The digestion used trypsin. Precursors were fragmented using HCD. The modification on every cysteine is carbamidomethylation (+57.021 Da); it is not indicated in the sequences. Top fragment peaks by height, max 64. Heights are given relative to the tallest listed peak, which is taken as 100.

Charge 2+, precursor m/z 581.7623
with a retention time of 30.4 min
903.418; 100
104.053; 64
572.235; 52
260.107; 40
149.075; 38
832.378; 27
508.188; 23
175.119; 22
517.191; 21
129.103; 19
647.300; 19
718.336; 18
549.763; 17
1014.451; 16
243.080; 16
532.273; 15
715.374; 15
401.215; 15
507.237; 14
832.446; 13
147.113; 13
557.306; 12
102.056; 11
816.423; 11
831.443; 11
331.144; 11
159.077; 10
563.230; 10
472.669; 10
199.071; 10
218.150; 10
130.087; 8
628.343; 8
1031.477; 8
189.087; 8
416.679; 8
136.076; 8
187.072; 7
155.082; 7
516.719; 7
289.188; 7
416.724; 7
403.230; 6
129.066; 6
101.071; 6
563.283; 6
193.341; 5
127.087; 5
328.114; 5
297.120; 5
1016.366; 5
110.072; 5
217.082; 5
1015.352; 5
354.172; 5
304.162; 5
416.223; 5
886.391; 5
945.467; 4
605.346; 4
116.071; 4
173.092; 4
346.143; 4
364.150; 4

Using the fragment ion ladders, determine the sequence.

A neutral mass of 1161.510 Da follows from the precursor at m/z 581.7623 with charge 2+.

y fragments, read from the C-terminus, starting with one water and one proton (19.018):
y1 175.119: +156.101 = R
y2 304.162: +129.043 = E
y3 403.230: +99.068 = V
y4 532.273: +129.043 = perhaps E
y5 647.300: +115.027 = D
y6 718.336: +71.036 = A
y7 832.378: +114.042 = N
y8 903.418: +71.040 = A
y9 1031.477: +128.059 = Q
Gap between the last y ion and the whole peptide (MH+): 131.04 = M

In the b series, reading runs from the N-terminus and begins at a proton (1.007):
b2 260.107: +259.100 = maybe C(+57.02) + V, or M + Q; order not shown
b3 331.144: +71.037 = A

From these steps alone: MQANAD[129.043]VER.

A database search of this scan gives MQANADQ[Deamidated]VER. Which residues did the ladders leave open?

Q[Deamidated] accounts for the 129.043 gap (calc. 129.043).
Total: 1161.508 Da calculated, 1161.510 Da from the precursor.

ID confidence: 99%
Ion assignments: immonium Q 101.07; immonium E 102.06; immonium M 104.05; internal AD-CO 159.08; y1 175.12; internal AD 187.07; b2-NH3 243.08; b2 260.11; y2 304.16; b3 331.14; y3 403.23; y9-H2O++ 507.24; y4 532.27; y5 647.30; y6 718.34; y7 832.38; y8-NH3 886.39; y8 903.42; y9-NH3 1014.45; y9 1031.48